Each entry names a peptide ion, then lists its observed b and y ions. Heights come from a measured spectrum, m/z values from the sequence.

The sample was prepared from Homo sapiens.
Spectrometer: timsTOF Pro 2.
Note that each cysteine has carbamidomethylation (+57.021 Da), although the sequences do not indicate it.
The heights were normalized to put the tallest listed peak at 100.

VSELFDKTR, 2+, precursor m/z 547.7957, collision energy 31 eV
(316.150 7) b3
(404.262 21) y3
(429.234 26) b4
(519.289 36) y4
(666.357 79) y5
(691.330 37) b6
(779.441 100) y6
(908.484 21) y7
(995.516 18) y8

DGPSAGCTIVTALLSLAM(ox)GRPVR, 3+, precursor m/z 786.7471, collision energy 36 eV
(357.140 91) b4
(371.240 21) y3
(485.199 35) b6
(558.321 15) y10++
(645.230 77) b7
(700.906 77) y13++
(731.398 39) y6
(750.440 33) y14++
(806.982 76) y15++
(857.506 89) y16++
(937.521 71) y17++
(966.032 100) y18++
(1001.550 73) y19++
(1002.551 77) y9
(1045.066 35) y20++

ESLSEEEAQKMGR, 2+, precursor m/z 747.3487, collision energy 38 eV
(232.140 52) y2
(330.166 100) b3
(363.181 92) y3
(417.198 11) b4
(491.276 75) y4
(546.241 49) b5
(619.334 45) y5
(675.283 41) b6
(690.372 76) y6
(819.414 90) y7
(875.363 11) b8
(948.457 52) y8
(1003.421 31) b9
(1077.499 43) y9
(1164.531 26) y10
(1262.557 90) b11
(1277.615 23) y11
(1364.647 45) y12

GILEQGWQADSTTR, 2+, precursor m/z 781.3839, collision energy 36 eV
(284.197 44) b3
(413.239 48) b4
(464.246 42) y4
(541.298 32) b5
(579.273 48) y5
(650.310 100) y6
(778.369 50) y7
(784.399 41) b7
(912.457 11) b8
(964.448 62) y8
(983.495 28) b9
(1021.470 69) y9
(1149.528 30) y10
(1278.571 38) y11
(1391.655 50) y12

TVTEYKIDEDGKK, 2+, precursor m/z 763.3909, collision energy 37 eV
(332.229 39) y3
(431.214 47) b4
(447.256 71) y4
(576.299 56) y5
(594.277 35) b5
(691.326 88) y6
(804.410 39) y7
(932.505 100) y8
(950.483 13) b8
(1079.526 15) b9
(1095.568 29) y9
(1194.552 59) b10
(1224.611 27) y10
(1325.658 32) y11
(1379.669 29) b12

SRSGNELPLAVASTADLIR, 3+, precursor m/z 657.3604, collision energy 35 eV
(372.685 51) b7++
(421.212 35) b8++
(502.237 68) b5
(513.272 13) b10++
(587.351 27) y5
(631.279 100) b6
(688.399 50) y6
(744.363 61) b7
(775.431 26) y7
(846.468 24) y8
(945.536 61) y9
(1016.573 40) y10
(1025.537 55) b10
(1124.606 29) b11
(1129.658 19) y11

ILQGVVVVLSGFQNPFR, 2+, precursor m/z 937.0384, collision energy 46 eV
(511.324 31) b5
(533.283 100) y4
(865.432 69) y7
(921.613 93) b9
(1164.616 14) y10
(1263.684 15) y11
(1362.753 46) y12

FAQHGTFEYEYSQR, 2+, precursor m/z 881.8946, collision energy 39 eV
(175.119 100) y1
(347.171 31) b3
(390.210 46) y3
(484.230 90) b4
(541.252 38) b5
(553.273 13) y4
(642.299 40) b6
(682.315 55) y5
(789.368 36) b7
(845.379 65) y6
(918.410 95) b8
(974.421 82) y7
(1121.490 50) y8
(1210.516 64) b10
(1222.537 36) y9
(1279.559 31) y10
(1416.618 64) y11

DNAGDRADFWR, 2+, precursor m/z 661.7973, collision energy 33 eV
(361.198 12) y2
(508.267 56) y3
(623.294 15) y4
(629.264 50) b6
(694.331 28) y5
(700.301 86) b7
(815.328 100) b8

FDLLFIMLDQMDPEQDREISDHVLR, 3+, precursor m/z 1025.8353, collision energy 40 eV
(376.187 67) b3
(387.271 32) y3
(489.271 43) b4
(524.330 58) y4
(636.339 29) b5
(749.423 92) b6
(797.403 32) y13++
(854.916 82) y14++
(880.464 43) b7
(920.436 89) y15++
(984.466 60) y16++
(993.548 32) b8
(1041.979 29) y17++
(1098.521 44) y18++
(1108.575 15) b9
(1164.041 100) y19++
(1220.583 67) y20++
(1294.118 81) y21++
(1367.674 38) b11
(1407.202 46) y23++

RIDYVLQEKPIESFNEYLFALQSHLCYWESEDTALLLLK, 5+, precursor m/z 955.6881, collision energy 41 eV
(373.281 31) y3
(385.219 13) b3
(548.283 52) b4
(599.449 28) y5
(616.343 27) y11++
(670.486 55) y6
(678.388 67) b11++
(786.425 91) b13++
(886.561 28) y8
(888.494 33) b7
(981.502 40) b16++
(1039.517 29) y17++
(1063.034 100) b17++
(1102.635 13) y10
(1103.546 45) y18++
(1119.576 13) b18++
(1269.141 13) y21++
(1325.683 28) y22++

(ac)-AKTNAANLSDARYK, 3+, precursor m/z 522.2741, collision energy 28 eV
(519.272 52) y9++
(528.278 41) b5
(537.314 100) y4
(652.341 94) y5
(713.358 74) b7
(726.384 46) y13++
(739.373 85) y6

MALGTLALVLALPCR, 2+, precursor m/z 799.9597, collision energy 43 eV
(316.169 63) b3
(335.150 32) y2
(432.202 93) y3
(474.238 55) b5
(545.286 63) y4
(587.322 57) b6
(616.324 81) y5
(658.359 40) b7
(729.408 100) y6
(771.443 9) b8
(828.476 86) y7
(870.512 49) b9
(941.560 49) y8
(1012.597 71) y9
(1054.633 37) b11
(1125.681 44) y10
(1226.729 19) y11
(1283.750 49) y12
(1396.834 30) y13
(1467.872 23) y14

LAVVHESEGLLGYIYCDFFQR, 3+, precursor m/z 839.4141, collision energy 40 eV
(303.178 32) y2
(325.187 35) b6++
(433.224 15) b8++
(436.690 19) y6++
(450.246 17) y3
(461.735 17) b9++
(518.221 38) y7++
(520.324 43) b5
(574.763 29) y8++
(574.819 40) b11++
(597.314 47) y4
(603.330 33) b12++
(649.367 29) b6
(656.295 14) y9++
(684.862 31) b13++
(712.341 31) y5
(736.399 24) b7
(741.404 19) b14++
(865.441 29) b8
(872.372 41) y6
(922.463 51) b9
(1035.435 100) y7
(1035.547 44) b10
(1148.519 16) y8
(1148.631 26) b11
(1205.652 46) b12
(1311.583 32) y9
(1368.604 7) y10
(1368.716 24) b13